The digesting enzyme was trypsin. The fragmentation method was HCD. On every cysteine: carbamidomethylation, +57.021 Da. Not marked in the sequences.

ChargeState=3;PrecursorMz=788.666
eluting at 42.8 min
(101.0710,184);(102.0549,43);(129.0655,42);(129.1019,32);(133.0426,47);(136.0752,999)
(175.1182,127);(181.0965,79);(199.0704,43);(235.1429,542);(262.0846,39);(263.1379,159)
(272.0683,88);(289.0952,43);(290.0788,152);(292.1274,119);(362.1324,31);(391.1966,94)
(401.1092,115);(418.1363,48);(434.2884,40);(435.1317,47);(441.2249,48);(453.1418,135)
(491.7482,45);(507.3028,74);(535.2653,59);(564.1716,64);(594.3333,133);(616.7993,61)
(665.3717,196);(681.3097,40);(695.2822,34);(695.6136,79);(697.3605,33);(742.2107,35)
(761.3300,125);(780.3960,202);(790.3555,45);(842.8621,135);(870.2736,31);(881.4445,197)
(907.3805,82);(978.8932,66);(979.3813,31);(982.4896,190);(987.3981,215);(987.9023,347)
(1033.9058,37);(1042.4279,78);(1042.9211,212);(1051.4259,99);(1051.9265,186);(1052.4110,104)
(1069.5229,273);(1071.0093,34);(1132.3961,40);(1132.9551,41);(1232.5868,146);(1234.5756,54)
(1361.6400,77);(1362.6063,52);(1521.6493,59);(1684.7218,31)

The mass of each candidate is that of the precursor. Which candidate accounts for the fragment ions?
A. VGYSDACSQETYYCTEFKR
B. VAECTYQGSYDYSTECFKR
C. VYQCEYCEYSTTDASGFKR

Answer: C
Per candidate, the matched b and y ions number 2 for A, 2 for B and 26 for C.

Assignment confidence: 99%
Fragment assignments:
* 101.0710 = immonium Q
* 102.0549 = immonium E
* 133.0426 = immonium C(cam)
* 136.0752 = immonium Y
* 175.1182 = y1
* 235.1429 = a2
* 262.0846 = internal CE-CO
* 263.1379 = b2
* 272.0683 = internal CE-H2O
* 289.0952 = internal QC
* 290.0788 = internal CE
* 292.1274 = internal YQ
* 391.1966 = b3
* 418.1363 = internal QCE
* 435.1317 = internal CEY-H2O
* 441.2249 = y8++
* 453.1418 = internal CEY
* 491.7482 = y9++
* 507.3028 = y4
* 535.2653 = y10++
* 594.3333 = y5
* 616.7993 = y11++
* 665.3717 = y6
* 681.3097 = y12++
* 761.3300 = y13++
* 780.3960 = y7
* 842.8621 = y14++
* 881.4445 = y8
* 907.3805 = y15++
* 978.8932 = y16-NH3++
* 982.4896 = y9
* 987.3981 = y16++
* 987.9023 = y16++ isotope
* 1042.4279 = y17-H2O++
* 1042.9211 = y17-NH3++
* 1051.4259 = y17++
* 1051.9265 = y17++ isotope
* 1069.5229 = y10
* 1132.3961 = b8
* 1132.9551 = y18++
* 1232.5868 = y11
* 1361.6400 = y12
* 1521.6493 = y13
* 1684.7218 = y14